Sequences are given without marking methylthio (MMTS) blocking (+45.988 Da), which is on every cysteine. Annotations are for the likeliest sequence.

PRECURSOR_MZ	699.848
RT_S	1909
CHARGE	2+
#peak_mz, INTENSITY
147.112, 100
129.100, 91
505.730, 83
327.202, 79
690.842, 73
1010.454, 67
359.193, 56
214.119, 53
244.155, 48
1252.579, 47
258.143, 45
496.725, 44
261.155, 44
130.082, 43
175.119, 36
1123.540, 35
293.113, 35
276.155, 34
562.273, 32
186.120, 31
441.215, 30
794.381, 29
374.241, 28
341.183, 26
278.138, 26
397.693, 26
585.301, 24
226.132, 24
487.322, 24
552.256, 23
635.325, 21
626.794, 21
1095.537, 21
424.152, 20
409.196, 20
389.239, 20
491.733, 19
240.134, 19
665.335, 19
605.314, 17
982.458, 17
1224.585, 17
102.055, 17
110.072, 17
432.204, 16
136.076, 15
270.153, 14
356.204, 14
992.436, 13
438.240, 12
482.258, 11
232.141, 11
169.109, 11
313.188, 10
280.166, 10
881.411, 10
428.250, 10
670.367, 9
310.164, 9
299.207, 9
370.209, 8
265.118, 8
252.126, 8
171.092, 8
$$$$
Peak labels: 147.112 y1 +K, 276.155 y2 +E, 389.239 y3 +L, 605.314 y5 +SE, 635.325 y10++, 552.256 b4, 665.335 b5 +L, 794.381 b6 +E, 397.693 b6++, 881.411 b7 +S, 1010.454 b8 +E, 505.730 b8++, 1123.540 b9 +L, 562.273 b9++, 1252.579 b10 +E, 626.794 b10++, 258.143 y2-H2O, 1095.537 y9-H2O, 432.204 b7-H2O++, 992.436 b8-H2O, 496.725 b8-H2O++, 102.055 a1, 982.458 a8, 1224.585 a10, 690.842 precursor-H2O++, 110.072 immonium H
Top hit: EREHLESELEK
P(correct): 99%
Theoretical neutral mass: 1397.6787 Da
Matched intensity: 47%
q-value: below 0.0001
From protein: Kinectin (KTN1, Q90631)
Location: 1211-1221
Organism: Gallus gallus
Measured neutral mass: 1397.681 Da
Residues the ladder does not order: R2-H4

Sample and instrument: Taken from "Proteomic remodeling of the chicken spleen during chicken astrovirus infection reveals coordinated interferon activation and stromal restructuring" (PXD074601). In terms of species, the sample is from Gallus gallus. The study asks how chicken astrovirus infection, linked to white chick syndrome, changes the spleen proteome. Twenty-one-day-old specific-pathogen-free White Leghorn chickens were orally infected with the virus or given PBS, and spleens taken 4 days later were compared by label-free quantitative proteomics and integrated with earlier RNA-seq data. Sample conditions: strain: specific-pathogen-free White Leghorn; material: spleen; time: 4 days post-infection. Enzymatic digestion was performed using trypsin. The peptides were measured on Q Exactive.